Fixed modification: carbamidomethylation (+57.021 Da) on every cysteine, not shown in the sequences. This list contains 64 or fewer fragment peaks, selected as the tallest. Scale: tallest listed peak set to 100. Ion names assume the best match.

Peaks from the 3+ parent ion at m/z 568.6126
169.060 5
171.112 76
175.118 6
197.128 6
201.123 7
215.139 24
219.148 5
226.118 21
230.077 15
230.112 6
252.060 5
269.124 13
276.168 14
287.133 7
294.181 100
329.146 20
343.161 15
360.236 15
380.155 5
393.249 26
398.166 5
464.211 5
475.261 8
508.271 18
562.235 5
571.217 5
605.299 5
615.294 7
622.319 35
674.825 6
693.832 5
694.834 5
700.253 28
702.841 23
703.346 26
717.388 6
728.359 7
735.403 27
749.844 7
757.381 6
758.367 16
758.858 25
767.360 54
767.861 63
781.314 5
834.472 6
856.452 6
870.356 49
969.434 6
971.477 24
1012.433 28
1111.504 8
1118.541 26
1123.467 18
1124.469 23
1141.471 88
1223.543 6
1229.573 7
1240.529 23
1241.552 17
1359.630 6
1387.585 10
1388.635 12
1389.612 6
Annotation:
y2+ 294.181
y3+ 393.249
y3++ 197.128
y4+ 508.271
y5+ 622.319
y6+ 735.403
y7+ 834.472
y8+ 971.477
y9+ 1118.541
y12++ 702.841
y13++ 767.360
b2+ 171.112
b8+ 870.356
b9+ 969.434
y2-H2O+ 276.168
y5-NH3+ 605.299
y6-H2O+ 717.388
y10-NH3+ 1229.573
y10-NH3++ 615.294
y12-H2O++ 693.832
y13-H2O++ 758.367
y13-NH3++ 758.858
internal ND 230.077
internal TQ 230.112
internal GTQ-H2O 269.124
internal GTQ 287.133
internal NDV 329.146
internal LND 343.161
internal D[Cation:Na]VLN 464.211
y12++ isotope 703.346
y13++ isotope 767.861
Assignment: AVEGTQFDVLNDVFK + a sodium ion in place of a proton (+21.982 Da) (site open)
Confidence in the match: 90%
Could also be: nothing close
Protein's organism: Pseudomonas aeruginosa; Precursor neutral mass: 1702.816 Da

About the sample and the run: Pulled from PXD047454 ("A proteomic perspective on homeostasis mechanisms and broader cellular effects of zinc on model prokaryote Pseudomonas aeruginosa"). Sample source (organism): Pseudomonas aeruginosa PAO1. Conditions of this sample: material: cells; medium: M9 minimal medium; time: 16 h (mid-log phase). Cleavage enzyme: trypsin. Analysis was carried out on Q Exactive.